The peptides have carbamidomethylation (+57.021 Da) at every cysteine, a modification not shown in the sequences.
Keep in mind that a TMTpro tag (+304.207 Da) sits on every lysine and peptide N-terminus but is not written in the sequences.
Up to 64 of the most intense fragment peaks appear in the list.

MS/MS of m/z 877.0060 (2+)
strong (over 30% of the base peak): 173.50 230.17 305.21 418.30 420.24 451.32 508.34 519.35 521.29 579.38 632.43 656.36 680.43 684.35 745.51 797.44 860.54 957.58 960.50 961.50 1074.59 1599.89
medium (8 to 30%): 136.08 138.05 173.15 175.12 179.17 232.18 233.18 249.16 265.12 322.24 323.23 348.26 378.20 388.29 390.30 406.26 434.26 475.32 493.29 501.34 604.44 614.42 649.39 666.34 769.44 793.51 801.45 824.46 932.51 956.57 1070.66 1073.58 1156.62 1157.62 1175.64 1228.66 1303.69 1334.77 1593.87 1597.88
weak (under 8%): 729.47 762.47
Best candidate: DTYIYLTAGK
Estimated confidence: 99%
Modified residues: only the fixed ones
Error: +1.1 ppm
Share of listed intensity explained: 53%
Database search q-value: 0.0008
Neutral mass: 1751.997 Da
Ions assigned: 451.32 is y1, 508.34 is y2, 579.38 is y3, 680.43 is y4, 793.51 is y5, 956.57 is y6, 420.24 is b1, 521.29 is b2, 684.35 is b3, 797.44 is b4, 960.50 is b5, 1073.58 is b6, 666.34 is b3-H2O, 1156.62 is b7-H2O, 493.29 is a2, 656.36 is a3, 769.44 is a4, 932.51 is a5, 265.12 is TY internal, 378.20 is TYI internal, 136.08 is Imm-Y, 305.21 is tag ion, 957.58 is y6 13C, 961.50 is b5 13C, 1157.62 is b7-H2O 13C

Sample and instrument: This sample is of Rattus norvegicus origin. Sample details: material: whole brain. Digestion of the proteins employed trypsin. How were the spectra acquired? On Orbitrap Fusion, using HCD.